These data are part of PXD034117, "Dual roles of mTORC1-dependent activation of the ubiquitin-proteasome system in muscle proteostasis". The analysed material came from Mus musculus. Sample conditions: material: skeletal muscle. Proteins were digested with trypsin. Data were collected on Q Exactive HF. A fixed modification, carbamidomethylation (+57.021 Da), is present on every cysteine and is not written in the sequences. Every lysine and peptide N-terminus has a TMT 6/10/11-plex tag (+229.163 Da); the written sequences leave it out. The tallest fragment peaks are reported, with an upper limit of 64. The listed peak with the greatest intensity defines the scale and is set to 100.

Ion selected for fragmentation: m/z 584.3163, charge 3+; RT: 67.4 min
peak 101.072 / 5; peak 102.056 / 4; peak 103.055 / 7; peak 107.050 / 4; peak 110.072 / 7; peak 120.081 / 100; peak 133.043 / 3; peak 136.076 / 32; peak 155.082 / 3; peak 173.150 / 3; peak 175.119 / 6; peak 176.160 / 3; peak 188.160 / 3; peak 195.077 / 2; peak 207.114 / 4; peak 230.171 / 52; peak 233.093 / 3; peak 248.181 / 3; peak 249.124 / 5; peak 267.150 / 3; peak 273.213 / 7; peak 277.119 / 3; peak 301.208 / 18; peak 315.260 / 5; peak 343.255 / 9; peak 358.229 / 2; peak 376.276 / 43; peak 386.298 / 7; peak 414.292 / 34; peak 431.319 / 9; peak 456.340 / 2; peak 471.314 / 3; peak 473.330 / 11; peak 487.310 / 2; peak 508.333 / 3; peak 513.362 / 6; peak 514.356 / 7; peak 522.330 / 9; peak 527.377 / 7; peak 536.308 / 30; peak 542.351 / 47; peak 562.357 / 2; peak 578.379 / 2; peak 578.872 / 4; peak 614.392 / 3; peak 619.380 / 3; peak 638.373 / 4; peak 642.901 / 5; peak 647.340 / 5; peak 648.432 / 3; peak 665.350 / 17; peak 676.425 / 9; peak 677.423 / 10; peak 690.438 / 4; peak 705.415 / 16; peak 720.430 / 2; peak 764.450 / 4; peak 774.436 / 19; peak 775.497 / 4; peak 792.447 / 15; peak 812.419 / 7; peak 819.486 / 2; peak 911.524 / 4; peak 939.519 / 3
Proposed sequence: ALQYSFFECK, 99%
Calculated monoisotopic mass: 1749.9166 Da
Error: +6.0 ppm
Share of listed intensity explained: 75%
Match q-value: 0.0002
Order not fixed by the main ion series: none
Interpreted peaks: 376.276 (y1), 536.308 (y2), 665.350 (y3), 812.419 (y4), 301.208 (b1), 414.292 (b2), 542.351 (b3), 705.415 (b4), 792.447 (b5), 939.519 (b6), 647.340 (y3-H2O), 774.436 (b5-H2O), 273.213 (a1), 386.298 (a2), 514.356 (a3), 677.423 (a4), 764.450 (a5), 911.524 (a6), 249.124 (internal FE-CO), 277.119 (internal FE), 101.072 (imm. Q), 102.056 (imm. E), 120.081 (imm. F), 133.043 (imm. C(cam)), 136.076 (imm. Y), 230.171 (intact tag)